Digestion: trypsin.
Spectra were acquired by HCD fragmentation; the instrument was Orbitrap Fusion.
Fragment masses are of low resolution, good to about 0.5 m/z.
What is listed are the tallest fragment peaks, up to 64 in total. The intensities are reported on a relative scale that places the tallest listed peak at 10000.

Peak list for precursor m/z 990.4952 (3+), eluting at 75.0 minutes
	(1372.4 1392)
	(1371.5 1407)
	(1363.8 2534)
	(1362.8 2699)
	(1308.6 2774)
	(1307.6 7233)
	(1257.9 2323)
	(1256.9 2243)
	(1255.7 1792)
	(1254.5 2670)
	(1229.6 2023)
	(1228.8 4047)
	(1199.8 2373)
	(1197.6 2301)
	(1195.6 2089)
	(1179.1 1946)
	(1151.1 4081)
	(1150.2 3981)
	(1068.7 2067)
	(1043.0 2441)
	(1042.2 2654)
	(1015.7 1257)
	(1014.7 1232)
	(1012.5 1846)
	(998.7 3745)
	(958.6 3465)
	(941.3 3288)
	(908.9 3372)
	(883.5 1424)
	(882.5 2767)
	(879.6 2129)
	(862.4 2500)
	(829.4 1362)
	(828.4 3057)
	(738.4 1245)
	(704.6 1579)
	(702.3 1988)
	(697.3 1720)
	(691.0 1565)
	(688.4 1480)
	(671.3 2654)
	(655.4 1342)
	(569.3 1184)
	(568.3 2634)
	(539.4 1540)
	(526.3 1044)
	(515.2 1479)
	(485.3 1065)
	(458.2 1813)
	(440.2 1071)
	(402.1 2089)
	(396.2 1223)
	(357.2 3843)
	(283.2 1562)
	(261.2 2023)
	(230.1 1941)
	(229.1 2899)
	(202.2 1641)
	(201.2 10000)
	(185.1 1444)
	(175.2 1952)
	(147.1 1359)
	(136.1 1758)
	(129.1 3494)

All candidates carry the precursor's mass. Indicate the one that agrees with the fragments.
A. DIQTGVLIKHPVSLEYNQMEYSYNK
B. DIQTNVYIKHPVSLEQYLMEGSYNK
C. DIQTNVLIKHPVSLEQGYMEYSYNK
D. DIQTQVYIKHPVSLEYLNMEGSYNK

Best fit: B

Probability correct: 99%
Identified fragments: y1 at 147.1 | y2 at 261.2 | y5 at 568.3 | y6 at 697.3 | y7 at 828.4 | y8 at 941.3 | y15++ at 879.6 | y18++ at 1068.7 | y19++ at 1150.2 | y20++ at 1199.8 | y21++ at 1256.9 | y22++ at 1307.6 | y23++ at 1371.5 | b2 at 229.1 | b3 at 357.2 | b4 at 458.2 | b6 at 671.3 | b11++ at 655.4 | y1-H2O at 129.1 | b4-H2O at 440.2 | b10-NH3 at 1195.6 | a2 at 201.2 | Imm-Y at 136.1 | y5 13C at 569.3 | y7 13C at 829.4